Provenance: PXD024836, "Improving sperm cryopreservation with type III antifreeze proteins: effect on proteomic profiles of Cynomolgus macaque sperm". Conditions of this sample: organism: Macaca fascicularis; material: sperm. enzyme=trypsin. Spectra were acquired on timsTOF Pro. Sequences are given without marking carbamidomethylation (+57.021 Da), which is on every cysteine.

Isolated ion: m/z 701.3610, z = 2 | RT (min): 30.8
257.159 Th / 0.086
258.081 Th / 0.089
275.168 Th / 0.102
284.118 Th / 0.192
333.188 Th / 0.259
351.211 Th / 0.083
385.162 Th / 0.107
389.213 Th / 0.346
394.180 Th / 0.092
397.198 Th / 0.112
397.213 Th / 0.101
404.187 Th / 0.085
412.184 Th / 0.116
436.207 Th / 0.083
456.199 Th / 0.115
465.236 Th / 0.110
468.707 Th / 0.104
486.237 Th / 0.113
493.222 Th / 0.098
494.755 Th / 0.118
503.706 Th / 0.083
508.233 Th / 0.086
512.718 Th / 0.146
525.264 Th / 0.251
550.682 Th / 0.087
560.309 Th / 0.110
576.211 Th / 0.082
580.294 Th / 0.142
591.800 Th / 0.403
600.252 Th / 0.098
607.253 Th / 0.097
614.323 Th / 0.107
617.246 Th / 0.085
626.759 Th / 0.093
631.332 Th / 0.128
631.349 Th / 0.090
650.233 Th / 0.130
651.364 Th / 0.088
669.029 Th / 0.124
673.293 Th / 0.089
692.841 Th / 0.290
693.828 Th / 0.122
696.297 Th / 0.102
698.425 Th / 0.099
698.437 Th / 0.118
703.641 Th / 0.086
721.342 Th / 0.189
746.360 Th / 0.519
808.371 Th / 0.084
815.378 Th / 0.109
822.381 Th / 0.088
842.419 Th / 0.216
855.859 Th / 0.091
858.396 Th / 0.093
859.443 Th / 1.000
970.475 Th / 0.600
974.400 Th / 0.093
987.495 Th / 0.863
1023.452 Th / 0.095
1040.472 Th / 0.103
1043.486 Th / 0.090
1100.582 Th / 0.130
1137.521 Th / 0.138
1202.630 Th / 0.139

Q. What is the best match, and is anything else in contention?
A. EATIQLDELNQK [near certain]

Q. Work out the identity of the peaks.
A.
ion	m/z
y2	275.168
y3	389.213
y5	631.332
y6	746.360
y7	859.443
y8	987.495
y9	1100.582
y2-H2O	257.159
y7-NH3	842.419
y8-NH3	970.475
b3-H2O	284.118
b5-H2O	525.264
p-NH3++	692.841